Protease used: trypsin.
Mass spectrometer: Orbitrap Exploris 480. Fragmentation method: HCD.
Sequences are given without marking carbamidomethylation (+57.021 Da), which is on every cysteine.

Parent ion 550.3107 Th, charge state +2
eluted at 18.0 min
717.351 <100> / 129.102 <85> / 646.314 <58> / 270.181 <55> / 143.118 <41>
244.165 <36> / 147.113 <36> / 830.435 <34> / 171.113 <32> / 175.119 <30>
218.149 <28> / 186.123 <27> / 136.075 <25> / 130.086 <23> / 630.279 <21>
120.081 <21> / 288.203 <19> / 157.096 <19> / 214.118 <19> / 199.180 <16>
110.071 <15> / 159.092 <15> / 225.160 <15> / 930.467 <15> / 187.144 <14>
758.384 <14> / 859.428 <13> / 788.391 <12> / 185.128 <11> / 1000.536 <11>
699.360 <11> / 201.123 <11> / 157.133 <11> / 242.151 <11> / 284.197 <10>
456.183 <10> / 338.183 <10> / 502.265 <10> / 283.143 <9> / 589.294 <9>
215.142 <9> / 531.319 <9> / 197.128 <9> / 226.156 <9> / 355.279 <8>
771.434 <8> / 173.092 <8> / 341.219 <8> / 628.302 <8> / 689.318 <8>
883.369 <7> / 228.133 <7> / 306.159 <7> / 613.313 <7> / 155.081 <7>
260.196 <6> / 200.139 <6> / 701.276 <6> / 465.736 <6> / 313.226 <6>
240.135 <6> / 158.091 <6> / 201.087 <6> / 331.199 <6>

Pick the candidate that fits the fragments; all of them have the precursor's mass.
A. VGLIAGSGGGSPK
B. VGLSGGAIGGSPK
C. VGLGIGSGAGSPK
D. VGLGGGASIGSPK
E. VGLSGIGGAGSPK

Chosen: A (VGLIAGSGGGSPK). b and y ion matches: 11 for A, 7 for B, 7 for C, 7 for D and 7 for E.

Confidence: 99%
Annotated peaks:
129.102  a2
130.086  y1-NH3
143.118  internal-GL-CO
147.113  y1
157.096  b2
157.133  internal-IA-CO
171.113  internal-GL
185.128  internal-IA
226.156  y2-H2O
242.151  internal-IAG
244.165  y2
270.181  b3
284.197  internal-GLI
331.199  y3
502.265  y6
589.294  y7
628.302  y8-H2O
646.314  y8
717.351  y9
830.435  y10
1000.536  y12